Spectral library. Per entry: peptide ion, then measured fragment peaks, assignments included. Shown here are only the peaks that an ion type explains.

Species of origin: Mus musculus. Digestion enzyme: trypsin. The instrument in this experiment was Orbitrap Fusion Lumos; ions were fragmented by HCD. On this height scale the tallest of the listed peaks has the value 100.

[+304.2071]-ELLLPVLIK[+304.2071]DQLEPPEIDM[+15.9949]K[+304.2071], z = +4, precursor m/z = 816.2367
[305.215, 24] = intact tag;[310.213, 9] = int. LPV;[324.157, 7] = int. EPP
[434.258, 12] = b_1;[451.321, 100] = y_1;[534.360, 9] = y_2-CH4SO
[547.342, 23] = b_2;[649.386, 14] = y_3-CH4SO;[660.427, 59] = b_3
[773.510, 81] = b_4;[789.481, 17] = int. IK[+304.2071]DQ;[872.068, 10] = b_10 2+
[936.098, 16] = b_11 2+;[969.632, 12] = b_6;[988.565, 14] = y_6-CH4SO
[992.644, 7] = b_12 2+;[993.143, 9] = b_12 2+ 13C;[1057.157, 23] = b_13 2+
[1085.618, 21] = y_7-CH4SO
P(correct): 99%

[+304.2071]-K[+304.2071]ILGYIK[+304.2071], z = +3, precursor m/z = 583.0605
[136.076, 17] = immonium Y;[305.215, 37] = intact tag;[369.262, 53] = b_1 2+
[425.804, 44] = b_2 2+;[451.320, 100] = y_1;[482.347, 37] = b_3 2+
[510.857, 32] = b_4 2+;[564.405, 44] = y_2;[577.383, 10] = prec-NH3 3+
[592.389, 58] = b_5 2+;[648.932, 28] = b_6 2+;[727.468, 26] = y_3
[737.517, 17] = b_1;[784.490, 79] = y_4;[850.604, 12] = b_2
[897.575, 53] = y_5;[963.688, 13] = b_3;[1010.668, 37] = y_6
[1020.709, 11] = b_4;[1183.768, 18] = b_5;[1296.859, 10] = b_6
P(correct): 90%
Not ruled out: [+304.2071]-K[+304.2071]LLGYLK[+304.2071] (confidence 10%)

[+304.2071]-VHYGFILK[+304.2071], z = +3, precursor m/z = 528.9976
[110.071, 36] = immonium H;[120.081, 19] = immonium F;[136.076, 37] = immonium Y
[193.098, 3] = int. YG-CO;[221.092, 5] = int. YG;[271.175, 46] = b_2 2+
[273.135, 3] = int. HY-CO;[301.130, 3] = int. HY;[305.215, 13] = intact tag
[352.706, 20] = b_3 2+;[368.161, 4] = int. YGF;[376.288, 9] = a_1
[381.217, 100] = b_4 2+;[404.283, 56] = b_1;[451.320, 66] = y_1
[454.752, 29] = b_5 2+;[511.293, 4] = b_6 2+;[513.348, 8] = a_2
[541.343, 56] = b_2;[546.395, 2] = y_2-H2O;[564.405, 71] = y_2
[677.489, 17] = y_3;[704.406, 3] = b_3;[761.428, 9] = b_4
[824.557, 8] = y_4;[880.501, 5] = a_5;[881.581, 10] = y_5
[908.497, 7] = b_5;[1021.576, 2] = b_6;[1044.644, 2] = y_6
P(correct): 99%

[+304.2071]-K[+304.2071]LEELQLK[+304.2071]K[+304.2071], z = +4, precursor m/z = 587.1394
[305.215, 58] = intact tag;[369.262, 35] = b_1 2+;[425.805, 20] = b_2 2+
[442.316, 15] = y_2 2+;[451.321, 100] = y_1;[490.326, 31] = b_3 2+
[498.858, 25] = y_3 2+;[554.848, 58] = b_4 2+;[562.887, 20] = y_4 2+
[582.638, 13] = prec-H2O 4+;[611.390, 40] = b_5 2+;[619.429, 28] = y_5 2+
[632.412, 22] = b_8 3+;[675.419, 59] = b_6 2+;[683.953, 16] = y_6 2+
[731.962, 24] = b_7 2+;[739.471, 37] = y_7-H2O 2+;[748.475, 15] = y_7 2+
[805.014, 20] = y_8 2+;[979.637, 13] = b_3;[1108.689, 15] = b_4
P(correct): 99%

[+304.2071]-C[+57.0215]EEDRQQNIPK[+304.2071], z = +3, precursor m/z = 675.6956
[305.215, 36] = intact tag;[451.320, 55] = y_1;[548.373, 100] = y_2
[594.364, 22] = y_7 2+;[651.878, 23] = y_8 2+;[682.814, 30] = b_8 2+
[723.331, 13] = b_3;[739.356, 13] = b_9 2+;[838.360, 16] = b_4
[1449.712, 22] = a_9;[1477.701, 20] = b_9
P(correct): 98%